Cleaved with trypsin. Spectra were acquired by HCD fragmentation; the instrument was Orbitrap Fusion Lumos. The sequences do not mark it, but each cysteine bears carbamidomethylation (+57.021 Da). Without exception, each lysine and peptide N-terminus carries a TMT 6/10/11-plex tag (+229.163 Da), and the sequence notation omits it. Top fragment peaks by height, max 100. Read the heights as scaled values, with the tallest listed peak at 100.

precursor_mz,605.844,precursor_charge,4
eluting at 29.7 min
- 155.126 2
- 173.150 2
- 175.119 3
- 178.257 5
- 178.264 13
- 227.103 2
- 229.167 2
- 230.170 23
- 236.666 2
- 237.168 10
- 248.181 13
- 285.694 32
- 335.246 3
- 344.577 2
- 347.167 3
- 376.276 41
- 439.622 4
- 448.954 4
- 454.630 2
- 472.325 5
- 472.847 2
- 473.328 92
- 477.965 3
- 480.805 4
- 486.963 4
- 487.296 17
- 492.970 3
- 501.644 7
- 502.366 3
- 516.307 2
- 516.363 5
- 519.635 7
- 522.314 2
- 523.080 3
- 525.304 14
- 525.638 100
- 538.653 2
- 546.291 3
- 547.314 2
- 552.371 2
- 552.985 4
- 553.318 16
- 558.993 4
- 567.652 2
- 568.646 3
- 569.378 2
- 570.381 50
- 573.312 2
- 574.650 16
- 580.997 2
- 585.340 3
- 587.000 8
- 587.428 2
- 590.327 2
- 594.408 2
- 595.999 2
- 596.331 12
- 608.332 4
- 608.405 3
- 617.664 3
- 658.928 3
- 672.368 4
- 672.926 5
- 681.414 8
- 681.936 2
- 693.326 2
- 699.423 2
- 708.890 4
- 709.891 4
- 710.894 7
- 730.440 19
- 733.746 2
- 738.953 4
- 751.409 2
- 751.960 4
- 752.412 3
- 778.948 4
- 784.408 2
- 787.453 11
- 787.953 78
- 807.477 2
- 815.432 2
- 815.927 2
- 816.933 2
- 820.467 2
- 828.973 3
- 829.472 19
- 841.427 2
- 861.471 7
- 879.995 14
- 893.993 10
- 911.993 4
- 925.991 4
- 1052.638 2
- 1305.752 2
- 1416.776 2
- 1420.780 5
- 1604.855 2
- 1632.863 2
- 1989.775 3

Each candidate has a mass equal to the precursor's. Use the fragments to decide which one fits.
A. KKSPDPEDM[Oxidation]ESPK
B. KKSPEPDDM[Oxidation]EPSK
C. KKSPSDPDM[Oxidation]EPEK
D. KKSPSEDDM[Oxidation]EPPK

KKSPSEDDM[Oxidation]EPPK (D). b and y ion matches: 7 for A, 5 for B, 6 for C and 21 for D.

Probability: 99%
Matched peaks: 525.638 -> b8^3; 473.328 -> y2; 787.953 -> b8^2; 570.381 -> y3; 376.276 -> y1; 285.694 -> y3^2; 230.170 -> intact tag; 730.440 -> b7^2; 487.296 -> b7^3; 574.650 -> b9^3; 237.168 -> y2^2; 681.414 -> y4-H2O; 861.471 -> b9^2; 516.363 -> b3^2; 672.926 -> b6^2; 448.954 -> b6^3; 778.948 -> b8-H2O^2; 925.991 -> b10^2; 608.405 -> b5^2; 617.664 -> b10^3; 552.371 -> y3-H2O; 472.847 -> b2^2; 587.428 -> b1; 699.423 -> y4; 344.577 -> b3^3; 227.103 -> internal EP